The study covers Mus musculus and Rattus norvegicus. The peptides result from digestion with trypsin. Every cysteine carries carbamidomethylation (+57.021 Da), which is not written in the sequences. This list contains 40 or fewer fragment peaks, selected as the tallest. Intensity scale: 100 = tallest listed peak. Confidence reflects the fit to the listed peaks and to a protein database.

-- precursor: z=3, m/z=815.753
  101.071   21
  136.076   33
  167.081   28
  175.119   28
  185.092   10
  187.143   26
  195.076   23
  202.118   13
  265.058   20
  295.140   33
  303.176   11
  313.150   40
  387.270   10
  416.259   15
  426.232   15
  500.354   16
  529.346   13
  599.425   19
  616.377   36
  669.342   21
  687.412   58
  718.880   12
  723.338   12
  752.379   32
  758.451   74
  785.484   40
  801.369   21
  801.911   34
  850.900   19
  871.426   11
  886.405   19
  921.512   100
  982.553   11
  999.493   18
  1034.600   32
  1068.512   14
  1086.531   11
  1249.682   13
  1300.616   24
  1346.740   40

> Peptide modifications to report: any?
Reportable modification: yes; cyclisation to pyroglutamate on the N-terminus and oxidation on M14.

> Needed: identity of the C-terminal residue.
The residue is arginine (R).

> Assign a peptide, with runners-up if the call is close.
(pyro)-QTIPHYYLSVDVNM(ox)GEVLLVR - 99%

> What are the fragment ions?
Q immonium at 101.071 | Y immonium at 136.076 | y1 at 175.119 | a2 at 185.092 | b2-18 at 195.076 | y3 at 387.270 | y4 at 500.354 | y5 at 599.425 | b6 at 723.338 | y7 at 785.484 | b7 at 886.405 | y9-64 at 982.553 | b8 at 999.493 | b9-18 at 1068.512 | b9 at 1086.531 | b11 at 1300.616

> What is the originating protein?
Dihydrolipoyllysine-residue acetyltransferase component of pyruvate dehydrogenase complex, mitochondrial (Dlat, Q8BMF4, Mus musculus), residues 436 to 456 (not unique: other genes encoding it, 1).

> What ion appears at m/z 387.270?
For m/z 387.270, the assignment is y3: the last 3 residues (LVR), charge 1+.

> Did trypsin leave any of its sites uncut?
Missed cleavages: none.